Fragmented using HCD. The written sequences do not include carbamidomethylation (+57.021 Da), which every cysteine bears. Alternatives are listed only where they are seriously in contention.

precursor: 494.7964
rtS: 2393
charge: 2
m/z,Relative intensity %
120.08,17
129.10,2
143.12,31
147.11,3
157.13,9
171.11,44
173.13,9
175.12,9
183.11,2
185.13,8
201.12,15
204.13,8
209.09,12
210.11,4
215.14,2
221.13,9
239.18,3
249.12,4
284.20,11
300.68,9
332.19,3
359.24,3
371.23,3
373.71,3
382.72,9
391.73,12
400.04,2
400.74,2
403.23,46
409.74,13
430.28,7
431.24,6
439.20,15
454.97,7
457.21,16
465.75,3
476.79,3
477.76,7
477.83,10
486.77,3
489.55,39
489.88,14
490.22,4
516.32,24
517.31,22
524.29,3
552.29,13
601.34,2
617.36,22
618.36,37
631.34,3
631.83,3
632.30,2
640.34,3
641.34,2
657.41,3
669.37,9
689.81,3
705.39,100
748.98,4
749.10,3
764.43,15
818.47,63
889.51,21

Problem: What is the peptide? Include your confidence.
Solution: VAISTSALAR
Confidence in the match: confident

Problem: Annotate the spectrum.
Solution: 175.12 [y1] | 359.24 [y3] | 430.28 [y4] | 517.31 [y5] | 618.36 [y6] | 705.39 [y7] | 818.47 [y8] | 409.74 [y8(2+)] | 889.51 [y9] | 171.11 [b2] | 284.20 [b3] | 371.23 [b4] | 300.68 [y6-H2O(2+)] | 400.74 [y8-H2O(2+)] | 143.12 [a2] | 157.13 [internal AI-CO] | 173.13 [internal IS-CO] | 183.11 [internal IS-H2O] | 185.13 [internal AI] | 201.12 [internal IS]

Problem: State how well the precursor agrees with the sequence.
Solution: Referenced to the computed m/z of 494.7929, the error is +7.0 ppm.